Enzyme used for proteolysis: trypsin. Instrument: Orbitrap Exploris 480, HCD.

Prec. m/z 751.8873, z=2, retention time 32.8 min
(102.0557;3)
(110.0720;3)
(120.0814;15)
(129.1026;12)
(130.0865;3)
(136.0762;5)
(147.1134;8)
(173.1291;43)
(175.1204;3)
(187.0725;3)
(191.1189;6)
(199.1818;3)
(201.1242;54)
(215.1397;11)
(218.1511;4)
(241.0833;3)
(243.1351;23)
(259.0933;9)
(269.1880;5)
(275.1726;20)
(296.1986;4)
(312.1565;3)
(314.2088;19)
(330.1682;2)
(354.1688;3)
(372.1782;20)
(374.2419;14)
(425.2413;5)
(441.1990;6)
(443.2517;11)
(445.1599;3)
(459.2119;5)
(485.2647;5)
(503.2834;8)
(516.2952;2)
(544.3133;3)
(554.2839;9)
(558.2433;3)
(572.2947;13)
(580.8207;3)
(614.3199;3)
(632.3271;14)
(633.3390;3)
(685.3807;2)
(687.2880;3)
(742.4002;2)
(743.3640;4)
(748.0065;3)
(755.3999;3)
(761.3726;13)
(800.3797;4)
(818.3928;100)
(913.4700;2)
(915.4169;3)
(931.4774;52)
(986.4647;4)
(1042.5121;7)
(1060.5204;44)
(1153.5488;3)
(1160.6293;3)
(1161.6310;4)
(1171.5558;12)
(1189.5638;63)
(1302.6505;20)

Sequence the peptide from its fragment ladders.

The precursor ion at m/z 751.8873 carries charge 2+, so its neutral mass is 1501.760 Da.

y-ion ladder, read starting at the C-terminus, from H2O plus a proton (19.018):
y1 147.1134: +128.0956 = K
y2 218.1511: +71.0377 = A
y3 275.1726: +57.0215 = G
y4 374.2419: +99.0693 = V
y5 503.2834: +129.0415 = E
y6 632.3271: +129.0437 = E
y7 761.3726: +129.0455 = E
y8 818.3928: +57.0202 = G
y9 931.4774: +113.0846 = L/I
y10 1060.5204: +129.0430 = E
y11 1189.5638: +129.0434 = E
y12 1302.6505: +113.0867 = L/I
Subtracting the last y ion from MH+: 200.12 = perhaps L/I + S, or T + V (order unknown)

b series, read from the N-terminus, beginning at a proton (1.007):
b2 201.1242: +200.1169 = perhaps L/I + S, or T + V (order unknown)
b3 314.2088: +113.0846 = L/I
b4 443.2517: +129.0429 = E
b5 572.2947: +129.0430 = E
b6 685.3807: +113.0860 = L/I
b7 742.4002: +57.0195 = G

Reading, N- to C-terminus: <200.1169>LEELGEEEVGAK (unresolved stretches are given as masses). L stands for leucine or isoleucine, which have the same mass.

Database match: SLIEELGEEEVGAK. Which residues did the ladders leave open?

SL accounts for the 200.1169 gap (calc. 200.116).
The peptide's calculated mass is 1501.751 Da.

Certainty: 0.99
Peaks accounted for: 102.06 is E immonium, 129.10 is y1-H2O, 130.09 is y1-NH3, 147.11 is y1, 173.13 is a2, 187.07 is internal GE, 201.12 is b2, 215.14 is internal IE-CO, 218.15 is y2, 241.08 is internal EE-H2O, 243.14 is internal IE, 259.09 is internal EE, 275.17 is y3, 296.20 is b3-H2O, 314.21 is b3, 354.17 is internal IEE-H2O, 372.18 is internal IEE, 374.24 is y4, 425.24 is b4-H2O, 443.25 is b4, 445.16 is internal GEEE, 485.26 is internal LIEE, 503.28 is y5, 554.28 is b5-H2O, 572.29 is b5, 614.32 is y6-H2O, 632.33 is y6, 685.38 is b6, 742.40 is b7, 761.37 is y7, 800.38 is y8-H2O, 818.39 is y8, 913.47 is y9-H2O, 931.48 is y9, 1042.51 is y10-H2O, 1060.52 is y10, 1171.56 is y11-H2O, 1189.56 is y11, 1302.65 is y12